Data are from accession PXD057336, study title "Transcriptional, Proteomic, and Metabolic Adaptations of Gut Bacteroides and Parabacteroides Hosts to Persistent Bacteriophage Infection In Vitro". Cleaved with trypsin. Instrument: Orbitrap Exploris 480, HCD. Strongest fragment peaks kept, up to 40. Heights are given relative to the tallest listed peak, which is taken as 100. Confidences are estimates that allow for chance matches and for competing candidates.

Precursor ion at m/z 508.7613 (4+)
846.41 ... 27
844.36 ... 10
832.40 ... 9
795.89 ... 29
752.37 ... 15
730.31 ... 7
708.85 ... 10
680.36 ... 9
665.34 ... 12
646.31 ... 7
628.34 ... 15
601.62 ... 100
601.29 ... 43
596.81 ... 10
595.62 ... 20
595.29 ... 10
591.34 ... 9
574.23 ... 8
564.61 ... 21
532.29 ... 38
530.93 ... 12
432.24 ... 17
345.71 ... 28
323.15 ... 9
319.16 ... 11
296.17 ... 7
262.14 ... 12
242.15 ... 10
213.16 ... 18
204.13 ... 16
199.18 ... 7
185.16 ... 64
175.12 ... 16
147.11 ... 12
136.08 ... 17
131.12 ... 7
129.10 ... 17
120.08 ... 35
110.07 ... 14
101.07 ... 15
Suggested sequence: VLQTSSSHEPFEVPYRR (prob. 99%)
Mods: none
Error: -0.6 ppm
Share of listed intensity explained: 54%
Cleavages seen: 11 of 16
Precursor neutral mass: 2031.016 Da
Residues the ladder does not order: V1-L2, P10-E12, P14-R16
Annotated peaks:
- 185.16: a2+
- 532.29: y8++
- 120.08: immonium F
- 795.89: y13++
- 345.71: y5++
- 846.41: y14++
- 564.61: y14+++
- 213.16: b2+
- 136.08: immonium Y
- 175.12: y1+
- 752.37: y12++
- 101.07: immonium Q
- 110.07: immonium H
- 665.34: y10++
- 530.93: y13+++
- 596.81: y9++
- 242.15: int. LQ
- 708.85: y11++
- 591.34: y4+
- 296.17: y4++
Apparently also in the isolation window: YGHSEVGNFTLDGK, 3+, precursor 508.58. Ions: y1+ 147.11, y2+ 204.13, y3+ 319.16, y4+ 432.24, b5+ 574.23, y6+ 680.36, b7+ 730.31, b8+ 844.36